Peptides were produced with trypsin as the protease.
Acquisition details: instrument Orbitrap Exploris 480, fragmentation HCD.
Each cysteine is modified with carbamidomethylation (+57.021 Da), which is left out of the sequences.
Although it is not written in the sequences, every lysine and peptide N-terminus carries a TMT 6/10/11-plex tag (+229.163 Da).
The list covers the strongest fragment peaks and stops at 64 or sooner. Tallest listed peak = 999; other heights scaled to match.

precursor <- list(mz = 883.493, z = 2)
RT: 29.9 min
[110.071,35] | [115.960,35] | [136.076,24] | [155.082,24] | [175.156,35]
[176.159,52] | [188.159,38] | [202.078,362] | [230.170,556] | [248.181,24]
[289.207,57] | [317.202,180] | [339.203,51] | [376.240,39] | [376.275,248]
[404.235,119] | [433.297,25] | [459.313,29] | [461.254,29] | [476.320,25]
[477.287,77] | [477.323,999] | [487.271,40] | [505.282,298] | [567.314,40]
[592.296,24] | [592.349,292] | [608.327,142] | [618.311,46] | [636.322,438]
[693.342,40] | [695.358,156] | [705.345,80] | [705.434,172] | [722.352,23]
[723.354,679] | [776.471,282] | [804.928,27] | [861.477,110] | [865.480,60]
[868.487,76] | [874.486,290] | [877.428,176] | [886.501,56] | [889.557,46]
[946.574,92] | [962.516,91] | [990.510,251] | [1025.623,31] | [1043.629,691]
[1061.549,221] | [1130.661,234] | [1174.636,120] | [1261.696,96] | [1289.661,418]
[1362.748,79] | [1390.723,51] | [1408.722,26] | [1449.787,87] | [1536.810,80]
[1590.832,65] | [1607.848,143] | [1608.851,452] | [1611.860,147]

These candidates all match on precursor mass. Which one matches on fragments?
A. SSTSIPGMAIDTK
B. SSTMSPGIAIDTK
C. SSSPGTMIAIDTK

The answer is B. Count of matched b and y ions: 16 for A, 22 for B and 16 for C.

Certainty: 99%
Ions assigned: 155.082: int(PG), 230.170: whole tag, 289.207: a1, 317.202: b1, 339.203: int(PGIA), 376.240: a2, 376.275: y1, 404.235: b2, 459.313: y2-H2O, 477.287: a3, 477.323: y2, 487.271: b3-H2O, 505.282: b3, 567.314: int(PGIAID), 592.349: y3, 608.327: a4, 618.311: b4-H2O, 636.322: b4, 695.358: a5, 705.345: b5-H2O, 705.434: y4, 723.354: b5, 776.471: y5, 874.486: parent-H2O(2+), 877.428: b7, 889.557: y6, 946.574: y7, 962.516: a8, 990.510: b8, 1025.623: y8-H2O, 1043.629: y8, 1061.549: b9, 1130.661: y9, 1174.636: b10, 1261.696: y10, 1289.661: b11, 1362.748: y11, 1449.787: y12